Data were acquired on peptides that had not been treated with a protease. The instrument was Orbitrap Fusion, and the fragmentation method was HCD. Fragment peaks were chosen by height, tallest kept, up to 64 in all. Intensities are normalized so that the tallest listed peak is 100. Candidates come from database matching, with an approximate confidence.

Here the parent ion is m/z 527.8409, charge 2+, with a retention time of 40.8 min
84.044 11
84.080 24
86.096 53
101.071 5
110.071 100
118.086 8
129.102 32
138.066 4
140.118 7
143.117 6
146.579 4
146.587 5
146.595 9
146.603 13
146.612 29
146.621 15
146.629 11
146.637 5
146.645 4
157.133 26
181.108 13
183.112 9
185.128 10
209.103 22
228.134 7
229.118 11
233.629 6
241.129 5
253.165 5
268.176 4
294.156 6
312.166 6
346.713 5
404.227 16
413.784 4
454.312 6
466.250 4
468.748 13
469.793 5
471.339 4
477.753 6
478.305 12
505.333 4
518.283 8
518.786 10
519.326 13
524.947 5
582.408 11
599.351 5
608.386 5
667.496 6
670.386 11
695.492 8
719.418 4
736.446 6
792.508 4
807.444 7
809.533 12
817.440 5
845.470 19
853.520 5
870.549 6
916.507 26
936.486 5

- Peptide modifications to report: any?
  None to report.

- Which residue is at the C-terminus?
  Valine, V.

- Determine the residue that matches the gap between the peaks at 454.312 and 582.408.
  The gap equals 128.096 and corresponds to lysine (K), which has a residue mass of 128.095.

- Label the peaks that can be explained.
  [(118.086, "y_1"), (870.549, "y_7"), (185.128, "b_2"), (454.312, "b_4"), (582.408, "b_5"), (695.492, "b_6"), (809.533, "b_7"), (228.134, "y_2-H2O"), (229.118, "y_2-NH3"), (853.520, "y_7-NH3"), (792.508, "b_7-NH3"), (157.133, "a_2"), (667.496, "a_6"), (519.326, "precursor-NH3²⁺"), (84.044, "immonium Q-NH3"), (84.080, "immonium K-NH3"), (86.096, "immonium L/I"), (101.071, "immonium Q")]

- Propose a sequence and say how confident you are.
  ALLRKINQV
Posterior probability: 99%
Probable second peptide in the scan: HATRIIDEV [z=2] - b_2 209.103, b_4 466.250, b_7 807.444, y_7 845.470, y_8 916.507, b_8 936.486